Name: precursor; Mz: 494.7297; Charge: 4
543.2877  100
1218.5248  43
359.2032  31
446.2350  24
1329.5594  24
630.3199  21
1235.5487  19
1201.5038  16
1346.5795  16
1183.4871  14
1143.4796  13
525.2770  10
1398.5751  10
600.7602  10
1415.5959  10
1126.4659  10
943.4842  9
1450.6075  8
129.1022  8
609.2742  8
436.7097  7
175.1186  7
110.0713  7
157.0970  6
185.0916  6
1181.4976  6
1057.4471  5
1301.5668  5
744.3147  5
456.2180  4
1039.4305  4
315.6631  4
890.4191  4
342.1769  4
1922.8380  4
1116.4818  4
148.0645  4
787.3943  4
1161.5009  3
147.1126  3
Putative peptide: [Formyl]-QSLGHGQHGSGSGQSPSPSR [unlikely]; alternatively QS[Formyl]LGHGQHGSGSGQSPSPSR [unlikely]; alternatively QSLGHGQHGSGS[Formyl]GQSPSPSR [unlikely]; alternatively QSLGHGQHGS[Formyl]GSGQSPSPSR [unlikely]
These differ only in where the modification sits.
Neutral mass: 1974.890 Da
Peaks accounted for (top candidate): 110.07: H immonium; 157.10: internal SP-CO; 175.12: y1; 185.09: internal SP; 315.66: y6++; 342.18: y3-NH3; 359.20: y3; 446.24: y4; 525.28: y5-H2O; 543.29: y5; 600.76: b13-H2O++; 630.32: y6; 1057.45: b11-NH3; 1161.50: b12; 1201.50: b13-NH3; 1218.52: b13; 1329.56: b14-NH3; 1346.58: b14; 1415.60: b15-H2O

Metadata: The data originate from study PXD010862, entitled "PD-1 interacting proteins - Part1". The sample originates from Mus musculus. Sample details: material: CD4+ effector T cells; extract: Strep-Tactin affinity purification of PD-1 complexes. Protein digestion was performed with trypsin. MS/MS acquired on Orbitrap Fusion Lumos. Note that fragments of known charge are reported as if singly charged.